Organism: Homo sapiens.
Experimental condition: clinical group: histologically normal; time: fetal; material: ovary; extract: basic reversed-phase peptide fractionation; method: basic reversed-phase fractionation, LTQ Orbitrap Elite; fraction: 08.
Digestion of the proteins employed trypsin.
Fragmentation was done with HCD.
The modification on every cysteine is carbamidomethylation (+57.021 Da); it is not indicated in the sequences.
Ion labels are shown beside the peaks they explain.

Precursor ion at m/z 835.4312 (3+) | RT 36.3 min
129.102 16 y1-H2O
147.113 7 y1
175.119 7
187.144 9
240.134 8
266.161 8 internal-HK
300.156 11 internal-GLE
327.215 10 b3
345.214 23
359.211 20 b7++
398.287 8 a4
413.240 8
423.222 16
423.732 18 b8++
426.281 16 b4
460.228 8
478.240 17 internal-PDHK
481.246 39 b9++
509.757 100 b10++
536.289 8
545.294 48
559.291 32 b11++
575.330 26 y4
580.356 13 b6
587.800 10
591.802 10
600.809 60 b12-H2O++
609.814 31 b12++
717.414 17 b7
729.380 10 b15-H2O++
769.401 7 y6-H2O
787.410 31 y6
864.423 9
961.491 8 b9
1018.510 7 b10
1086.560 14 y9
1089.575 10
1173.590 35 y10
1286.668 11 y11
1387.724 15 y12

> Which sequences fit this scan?
1. AVRVPGHEDGVTISGLEPDHKYK | 99%

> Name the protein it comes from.
Tenascin-X (TNXB, P22105), residues 2237 to 2259.

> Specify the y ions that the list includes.
y1, y4, y6, y9, y10, y11 and y12.